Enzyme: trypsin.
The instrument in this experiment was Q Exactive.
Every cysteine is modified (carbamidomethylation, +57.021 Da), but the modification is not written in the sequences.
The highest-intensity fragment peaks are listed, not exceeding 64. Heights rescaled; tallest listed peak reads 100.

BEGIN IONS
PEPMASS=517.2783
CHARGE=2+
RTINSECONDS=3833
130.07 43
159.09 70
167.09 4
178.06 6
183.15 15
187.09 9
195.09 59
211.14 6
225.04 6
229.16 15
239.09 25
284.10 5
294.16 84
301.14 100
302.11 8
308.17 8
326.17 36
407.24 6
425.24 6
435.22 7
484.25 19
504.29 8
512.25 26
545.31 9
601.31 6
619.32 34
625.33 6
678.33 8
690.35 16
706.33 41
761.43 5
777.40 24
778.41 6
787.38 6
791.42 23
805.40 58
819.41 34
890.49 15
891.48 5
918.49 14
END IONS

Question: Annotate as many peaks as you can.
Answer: 229.16 [y(2)] | 195.09 [b(2)] | 294.16 [b(3)] | 504.29 [b(5)] | 619.32 [b(6)] | 805.40 [b(7)] | 918.49 [b(8)] | 211.14 [y(2)-18] | 512.25 [y(4)-18] | 625.33 [y(5)-18] | 601.31 [b(6)-18] | 167.09 [a(2)] | 890.49 [a(8)] | 302.11 [internal DW] | 326.17 [internal PID] | 425.24 [internal VPID] | 159.09 [imm(W)]

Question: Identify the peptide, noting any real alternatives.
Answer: GHVPIDWLP
Conf.: secure